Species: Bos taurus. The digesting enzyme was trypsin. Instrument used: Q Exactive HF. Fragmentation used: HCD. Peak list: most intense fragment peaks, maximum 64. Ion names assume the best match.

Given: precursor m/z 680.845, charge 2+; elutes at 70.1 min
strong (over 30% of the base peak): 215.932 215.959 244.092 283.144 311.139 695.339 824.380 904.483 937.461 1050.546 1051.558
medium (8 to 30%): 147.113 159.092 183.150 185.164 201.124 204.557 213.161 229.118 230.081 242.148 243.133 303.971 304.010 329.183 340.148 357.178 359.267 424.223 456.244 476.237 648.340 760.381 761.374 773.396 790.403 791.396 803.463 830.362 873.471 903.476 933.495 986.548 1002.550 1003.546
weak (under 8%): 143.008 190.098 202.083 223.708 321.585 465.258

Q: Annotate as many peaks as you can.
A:
- b2, 311.139
- a2, 283.144
- y8, 937.461
- y9 isotope, 1051.558
- y9, 1050.546
- y7, 824.380
- y6, 695.339
- y1, 147.113
- y8-CH4SO, 873.471
- y7-CH4SO, 760.381
- y9-CH4SO, 986.548
- b3, 424.223
- b5-H2O, 648.340

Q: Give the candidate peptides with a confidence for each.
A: YFILESNSM[+15.9949]LK
Est. probability: 0.99
Probably co-isolated: GADLVLNSLAEEK [z=2] - b3 244.092, b4 357.178, b5 456.244, y4 476.237, y8 903.476, y9 1002.550